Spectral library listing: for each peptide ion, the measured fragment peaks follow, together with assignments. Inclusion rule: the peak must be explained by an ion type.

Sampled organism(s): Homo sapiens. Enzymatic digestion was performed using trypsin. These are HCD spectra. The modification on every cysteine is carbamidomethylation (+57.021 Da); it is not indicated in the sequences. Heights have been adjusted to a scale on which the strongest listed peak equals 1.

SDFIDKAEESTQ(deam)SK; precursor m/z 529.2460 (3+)
[120.081, 1.000] <imm(F)>
[129.103, 0.239] <y1-H2O>
[147.113, 0.070] <y1>
[175.072, 0.514] <a2>
[203.066, 0.726] <b2>
[233.165, 0.400] <FI-CO internal>
[234.145, 0.367] <y2>
[244.128, 0.102] <DK internal>
[261.161, 0.089] <FI internal>
[345.177, 0.054] <y3-H2O>
[350.137, 0.276] <b3>
[551.274, 0.210] <y5>
[562.262, 0.064] <y10++>
[692.340, 0.106] <y12++>
[692.839, 0.118] <y12++ 13C>
[809.359, 0.119] <y7>
[880.380, 0.182] <y8>
Posterior probability: 99%